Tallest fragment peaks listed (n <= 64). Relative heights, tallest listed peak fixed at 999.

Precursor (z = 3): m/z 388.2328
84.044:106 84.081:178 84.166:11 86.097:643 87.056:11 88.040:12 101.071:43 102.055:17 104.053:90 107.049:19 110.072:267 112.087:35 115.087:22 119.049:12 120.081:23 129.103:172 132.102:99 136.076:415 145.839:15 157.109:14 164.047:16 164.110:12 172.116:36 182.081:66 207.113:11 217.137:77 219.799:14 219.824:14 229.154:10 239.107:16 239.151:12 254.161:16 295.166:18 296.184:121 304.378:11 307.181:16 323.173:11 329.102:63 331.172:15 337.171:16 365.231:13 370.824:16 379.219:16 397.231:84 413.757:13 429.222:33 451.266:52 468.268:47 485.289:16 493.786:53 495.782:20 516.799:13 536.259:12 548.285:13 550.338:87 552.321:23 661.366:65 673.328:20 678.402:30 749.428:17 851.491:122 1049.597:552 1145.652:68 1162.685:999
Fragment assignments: 132.102 is y1, 295.166 is y2, 451.266 is y3, 550.338 is y4, 678.402 is y5, 749.428 is y6, 157.109 is b2^2+, 485.289 is b4, 307.181 is b5^2+, 661.366 is y5-17, 296.184 is b2-17, 397.231 is b3-17, 468.268 is b4-17, 851.491 is b7-17, 1162.685 is precursor, 84.044 is Q-17 immonium, 86.097 is L/I immonium, 101.071 is Q immonium, 112.087 is R-17 immonium, 136.076 is Y immonium
First choice: RRTAQVRYL
Estimated confidence: 99%
Alternatives: nothing close
Explained intensity: 59%; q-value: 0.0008; Residues the ladder does not order: none

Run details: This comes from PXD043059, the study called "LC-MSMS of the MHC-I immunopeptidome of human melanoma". Species of origin: Homo sapiens. Conditions of this sample: extract: MHC class I immunoprecipitated peptides. The peptides were not produced by a protease digestion step. Spectra from orbitrap.